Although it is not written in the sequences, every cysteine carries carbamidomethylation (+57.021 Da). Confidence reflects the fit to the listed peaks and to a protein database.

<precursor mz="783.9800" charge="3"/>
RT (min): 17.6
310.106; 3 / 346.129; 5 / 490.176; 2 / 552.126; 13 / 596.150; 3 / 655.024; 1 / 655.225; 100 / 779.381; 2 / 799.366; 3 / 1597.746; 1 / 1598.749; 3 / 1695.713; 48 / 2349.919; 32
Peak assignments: none
Match: no peptide assigned

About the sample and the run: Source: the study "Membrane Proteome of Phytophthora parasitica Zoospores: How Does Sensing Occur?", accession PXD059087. Taxon: Phytophthora nicotianae. Sample conditions: material: zoospore flagella membrane fraction; time: zoospore stage; medium: V8 liquid medium, then 2% water agar for 7 days, zoospores released in water; extract: membrane-enriched (Mem-PER), SDS-PAGE gel band in-gel tryptic digest. Digestion: trypsin. Which instrument? timsTOF Pro.